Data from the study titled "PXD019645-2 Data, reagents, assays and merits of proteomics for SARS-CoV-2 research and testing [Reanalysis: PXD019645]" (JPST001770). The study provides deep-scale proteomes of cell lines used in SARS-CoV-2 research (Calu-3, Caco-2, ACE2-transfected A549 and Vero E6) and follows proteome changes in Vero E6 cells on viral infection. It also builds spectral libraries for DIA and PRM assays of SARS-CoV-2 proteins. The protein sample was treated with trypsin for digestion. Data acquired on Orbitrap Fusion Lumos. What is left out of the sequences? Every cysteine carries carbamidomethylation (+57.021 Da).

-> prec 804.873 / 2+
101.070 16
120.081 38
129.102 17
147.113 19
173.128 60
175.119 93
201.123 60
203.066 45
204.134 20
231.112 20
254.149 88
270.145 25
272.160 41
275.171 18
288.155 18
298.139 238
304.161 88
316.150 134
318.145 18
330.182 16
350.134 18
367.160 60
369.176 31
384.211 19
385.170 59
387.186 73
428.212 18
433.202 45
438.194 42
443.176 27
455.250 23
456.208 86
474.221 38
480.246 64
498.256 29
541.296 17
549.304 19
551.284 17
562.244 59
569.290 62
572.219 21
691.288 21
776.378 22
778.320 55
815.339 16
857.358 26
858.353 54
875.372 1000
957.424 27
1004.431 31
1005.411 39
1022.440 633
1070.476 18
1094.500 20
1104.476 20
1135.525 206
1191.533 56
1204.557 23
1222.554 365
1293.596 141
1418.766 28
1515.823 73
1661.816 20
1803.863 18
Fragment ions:
875.372  y7
1022.440  y8
1222.554  y10
298.139  b3-H2O
1135.525  y9
1293.596  y11
316.150  b3
175.119  y1
304.161  y2
254.149  SLA-H2O internal
456.208  b5-H2O
387.186  b4
569.290  b6-H2O
173.128  SL-CO internal
201.123  SL internal
562.244  y4
778.320  y6
858.353  y7-NH3
203.066  b2
433.202  y3
438.194  y7++
272.160  SLA internal
1005.411  y8-NH3
120.081  imm(F)
474.221  b5
369.176  b4-H2O
1004.431  y8-H2O
443.176  PSEE internal
857.358  y7-H2O
1204.557  y10-H2O
691.288  y5
572.219  PSEEE internal
288.155  a3
Proposed peptide: DSLASLFPSEEEER (99%)
Bonds covered: 12 of 13; Precursor neutral mass: 1607.731 Da; Order not fixed by the main ion series: D1-S2